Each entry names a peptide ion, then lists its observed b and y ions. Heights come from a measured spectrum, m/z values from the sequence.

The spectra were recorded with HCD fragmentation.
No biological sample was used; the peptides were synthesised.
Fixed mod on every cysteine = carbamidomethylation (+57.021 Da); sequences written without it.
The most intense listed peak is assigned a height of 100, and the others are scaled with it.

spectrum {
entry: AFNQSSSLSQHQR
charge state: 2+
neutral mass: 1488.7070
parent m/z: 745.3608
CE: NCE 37
MZ	int	ion
175.119	22	y1
219.113	37	b2
303.178	29	y2
333.156	17	b3
384.709	2	y6++
440.236	33	y3
461.214	4	b4
471.741	2	y8++
515.257	3	y9++
548.246	3	b5
568.295	18	y4
636.308	4	y11++
655.327	65	y5
768.411	28	y6
855.443	45	y7
942.475	76	y8
1029.507	100	y9
1157.566	24	y10
1271.609	16	y11
}

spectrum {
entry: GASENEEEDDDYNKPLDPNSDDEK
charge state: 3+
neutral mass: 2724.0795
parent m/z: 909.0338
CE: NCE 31
MZ	int	ion
129.066	9	b2
147.113	6	y1
216.098	16	b3
276.155	16	y2
345.140	2	b4
391.182	11	y3
402.672	1	y7++
459.183	1	b5
506.209	4	y4
565.254	5	y10++
588.226	2	b6
593.241	10	y5
629.302	4	y11++
686.323	1	y12++
707.284	3	y6
717.269	2	b7
767.855	4	y13++
804.337	100	y7
825.368	3	y14++
882.882	4	y15++
919.364	14	y8
940.395	6	y16++
1004.916	7	y17++
1032.448	4	y9
1069.438	8	y18++
1129.501	52	y10
1133.959	3	y19++
1190.980	4	y20++
1255.502	1	y21++
1257.596	4	y11
1334.536	4	y23++
1371.639	3	y12
1534.702	1	y13
}

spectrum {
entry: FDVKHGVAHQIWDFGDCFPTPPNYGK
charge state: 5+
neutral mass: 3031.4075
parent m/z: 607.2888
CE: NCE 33
MZ	int	ion
147.113	12	y1
204.134	5	y2
263.103	13	b2
338.177	20	y6++
367.198	5	y3
373.861	5	b10+++
437.227	9	y8++
481.241	4	y4
496.259	8	b9++
511.925	19	b13+++
560.288	24	b10++
578.293	30	y5
579.955	5	b15+++
616.830	28	b11++
675.346	100	y6
709.870	16	b12++
767.383	59	b13++
776.394	12	y7
840.918	16	b14++
854.452	6	b8
869.428	9	b15++
873.446	24	y8
926.942	21	b16++
991.511	5	b9
}

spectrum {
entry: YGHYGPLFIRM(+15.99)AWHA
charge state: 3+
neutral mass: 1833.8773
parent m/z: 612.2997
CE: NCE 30
MZ	int	ion
221.092	6	b2
227.114	56	y2
358.151	100	b3
413.193	6	y3
484.230	3	y4
521.214	18	b4
578.236	10	b5
602.817	6	b10++
629.332	14	y10++
657.842	76	y11++
711.853	13	b12++
739.374	74	y12++
787.367	4	y6
788.373	6	b7
804.893	14	b13++
807.904	5	y13++
836.414	8	y14++
935.441	4	b8
}

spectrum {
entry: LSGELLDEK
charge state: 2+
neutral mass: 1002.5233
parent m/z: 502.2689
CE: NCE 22
MZ	int	ion
147.113	12	y1
201.123	78	b2
258.145	4	b3
276.155	20	y2
387.187	14	b4
391.182	14	y3
445.727	9	y8++
500.271	6	b5
504.266	16	y4
617.350	24	y5
728.383	8	b7
746.393	9	y6
803.415	100	y7
890.447	80	y8
}

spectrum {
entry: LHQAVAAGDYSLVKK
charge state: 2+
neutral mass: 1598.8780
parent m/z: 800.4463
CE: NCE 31
MZ	int	ion
147.113	8	y1
251.150	100	b2
275.208	13	y2
379.209	31	b3
450.246	14	b4
549.314	12	b5
737.456	10	y6
743.904	30	y14++
909.504	13	y8
980.541	11	y9
1051.578	37	y10
1221.684	13	y12
1349.742	43	y13
}

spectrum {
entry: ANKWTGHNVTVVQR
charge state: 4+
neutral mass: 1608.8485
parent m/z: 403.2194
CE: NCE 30
MZ	int	ion
175.119	31	y1
186.087	8	b2
201.627	8	y3++
303.178	71	y2
303.816	1	b8+++
314.182	3	b3
370.521	1	b10+++
398.198	12	b7++
402.246	100	y3
455.220	37	b8++
476.770	1	y8++
500.262	3	b4
501.314	31	y4
504.754	12	b9++
555.278	6	b10++
601.309	1	b5
602.362	8	y5
658.331	1	b6
795.390	3	b7
815.473	3	y7
909.433	1	b8
}

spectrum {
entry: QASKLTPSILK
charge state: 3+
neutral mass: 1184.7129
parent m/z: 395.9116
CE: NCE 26
MZ	int	ion
147.113	21	y1
187.144	4	y3++
200.103	1	b2
260.197	16	y2
279.186	58	y5++
287.135	1	b3
329.710	4	y6++
373.281	7	y3
450.300	3	y8++
460.313	24	y4
493.816	8	y9++
520.311	1	b10++
529.334	9	y10++
557.366	100	y5
629.362	1	b6
658.413	14	y6
771.497	8	y7
}

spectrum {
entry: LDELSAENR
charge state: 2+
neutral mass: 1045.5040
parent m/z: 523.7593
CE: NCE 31
MZ	int	ion
175.119	4	y1
229.118	49	b2
288.640	2	y5++
289.162	15	y2
358.161	38	b3
418.204	11	y3
471.245	3	b4
489.242	24	y4
558.277	3	b5
576.274	100	y5
629.314	1	b6
689.358	40	y6
818.400	39	y7
933.427	31	y8
}

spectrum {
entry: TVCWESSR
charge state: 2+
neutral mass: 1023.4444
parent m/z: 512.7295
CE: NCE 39
MZ	int	ion
175.119	100	y1
201.123	39	b2
262.151	10	y2
349.183	20	y3
478.226	34	y4
664.305	32	y5
824.336	73	y6
}

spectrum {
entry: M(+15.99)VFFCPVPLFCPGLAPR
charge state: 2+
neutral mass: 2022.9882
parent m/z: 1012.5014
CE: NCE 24
MZ	int	ion
247.111	16	b2
272.172	10	y2
343.209	8	y3
394.180	32	b3
541.248	13	b4
564.305	3	y10++
610.367	12	y6
662.366	2	y12++
701.279	20	b5
742.381	15	y13++
770.398	11	y7
889.449	11	y15++
897.400	17	b7
917.466	9	y8
1127.603	88	y10
1226.671	5	y11
1254.605	2	b10
1323.724	100	y12
1483.755	31	y13
1630.823	22	y14
1752.831	2	b15
1777.892	8	y15
}

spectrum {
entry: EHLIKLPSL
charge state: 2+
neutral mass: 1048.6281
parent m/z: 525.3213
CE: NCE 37
MZ	int	ion
110.071	24	Imm-H
132.102	25	y1
219.134	24	y2
267.109	100	b2
316.187	92	y3
380.193	67	b3
429.271	16	y4
459.774	4	b8++
460.800	11	y8++
493.277	13	b4
557.366	9	y5
621.372	5	b5
670.450	9	y6
734.456	8	b6
783.534	4	y7
}